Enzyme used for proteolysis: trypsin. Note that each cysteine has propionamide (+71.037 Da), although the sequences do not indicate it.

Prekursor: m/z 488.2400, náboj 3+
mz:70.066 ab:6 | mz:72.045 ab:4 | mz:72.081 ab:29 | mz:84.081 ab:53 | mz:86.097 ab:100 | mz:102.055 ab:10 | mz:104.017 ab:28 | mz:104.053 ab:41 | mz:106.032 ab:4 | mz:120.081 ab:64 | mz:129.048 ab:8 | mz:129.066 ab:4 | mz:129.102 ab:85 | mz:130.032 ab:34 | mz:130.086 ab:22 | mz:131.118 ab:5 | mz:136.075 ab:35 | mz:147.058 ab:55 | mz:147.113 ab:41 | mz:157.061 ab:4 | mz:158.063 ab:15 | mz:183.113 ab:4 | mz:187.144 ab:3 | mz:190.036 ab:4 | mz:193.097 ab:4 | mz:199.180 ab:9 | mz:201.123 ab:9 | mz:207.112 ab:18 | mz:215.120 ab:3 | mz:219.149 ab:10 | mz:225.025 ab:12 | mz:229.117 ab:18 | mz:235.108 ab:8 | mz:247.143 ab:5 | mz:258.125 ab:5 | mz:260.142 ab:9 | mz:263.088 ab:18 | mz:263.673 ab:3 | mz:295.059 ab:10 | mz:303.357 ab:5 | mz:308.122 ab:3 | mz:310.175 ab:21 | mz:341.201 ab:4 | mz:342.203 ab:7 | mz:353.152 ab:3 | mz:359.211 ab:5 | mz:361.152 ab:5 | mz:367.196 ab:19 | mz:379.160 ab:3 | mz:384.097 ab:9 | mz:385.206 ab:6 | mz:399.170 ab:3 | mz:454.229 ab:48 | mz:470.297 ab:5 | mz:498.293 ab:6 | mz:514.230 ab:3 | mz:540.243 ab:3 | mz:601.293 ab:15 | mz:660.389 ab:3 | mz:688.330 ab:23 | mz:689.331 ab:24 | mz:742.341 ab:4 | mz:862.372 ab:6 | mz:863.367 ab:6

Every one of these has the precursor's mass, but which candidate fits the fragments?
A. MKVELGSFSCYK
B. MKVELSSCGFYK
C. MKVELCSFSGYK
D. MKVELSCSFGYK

C, MKVELCSFSGYK. Totals of matched b and y ions: 5 for A, 5 for B, 9 for C and 7 for D.

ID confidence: near certain
Labelled peaks:
147.113  y(1)
310.175  y(2)
367.196  y(3)
454.229  y(4)
601.293  y(5)
688.330  y(6)
862.372  y(7)
260.142  b(2)
359.211  b(3)
129.102  y(1)-H2O
130.086  y(1)-NH3
341.201  b(3)-H2O
540.243  b(9)-NH3^2+
201.123  int. VE-CO
207.112  int. SF-CO
229.117  int. VE
235.108  int. SF
308.122  int. SGY
342.203  int. VEL
379.160  int. SFSG
470.297  int. KVEL
72.081  imm(V)
84.081  imm(K-NH3)
86.097  imm(L/I)
102.055  imm(E)
104.053  imm(M)
120.081  imm(F)
136.075  imm(Y)